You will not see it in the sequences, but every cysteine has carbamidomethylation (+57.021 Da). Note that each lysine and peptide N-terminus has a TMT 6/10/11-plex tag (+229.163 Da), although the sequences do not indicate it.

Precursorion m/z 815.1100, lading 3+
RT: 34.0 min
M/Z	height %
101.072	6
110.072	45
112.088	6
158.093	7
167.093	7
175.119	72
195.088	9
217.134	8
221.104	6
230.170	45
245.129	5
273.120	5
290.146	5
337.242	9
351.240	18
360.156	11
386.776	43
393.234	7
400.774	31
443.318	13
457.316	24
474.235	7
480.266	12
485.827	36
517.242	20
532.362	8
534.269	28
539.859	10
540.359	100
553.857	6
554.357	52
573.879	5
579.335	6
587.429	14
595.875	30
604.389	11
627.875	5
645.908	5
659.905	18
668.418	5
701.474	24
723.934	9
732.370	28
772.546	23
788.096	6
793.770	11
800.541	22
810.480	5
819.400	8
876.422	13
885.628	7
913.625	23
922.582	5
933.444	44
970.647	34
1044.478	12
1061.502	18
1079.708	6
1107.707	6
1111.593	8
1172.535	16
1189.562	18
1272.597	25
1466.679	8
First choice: KNVLGHM(+15.99)QQGGSPTPFDR - 90%
Chemical formula: C100[13C]8H173N29[15N]2O31S
Calculated mass: 2442.2844 Da
Intensity explained: 71%
Backbone bonds with an ion: 15 of 17
Taxon: Mus musculus
Precursor neutral mass: 2442.308 Da
Order not fixed by the main ion series: P13-T14, P15-F16
Peak annotations:
101.072 immonium Q
110.072 immonium H
112.088 immonium R-NH3
158.093 y1-NH3
167.093 int GH-CO
175.119 y1
195.088 int GH
217.134 int PF-CO
230.170 cleaved tag
245.129 int PF
273.120 y2-NH3
290.146 y2
351.240 b2^2
360.156 int PFD
400.774 b3^2
457.316 b4^2
485.827 b5^2
517.242 y4-NH3
534.269 y4
554.357 b6^2
587.429 b1
627.875 b7^2
701.474 b2
732.370 y6
772.546 a3
793.770 parent-CH4SO^3
800.541 b3
819.400 y7
876.422 y8
885.628 a4
913.625 b4
933.444 y9
970.647 b5
1044.478 y10-NH3
1061.502 y10
1079.708 a6
1107.707 b6
1172.535 y11-NH3
1189.562 y11
1272.597 y12-CH4SO
1466.679 y14-CH4SO

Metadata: This sample is of Mus musculus origin. Recorded for this sample: material: skeletal muscle. For digestion, trypsin was used. The mass spectrometer used for acquisition was Q Exactive HF.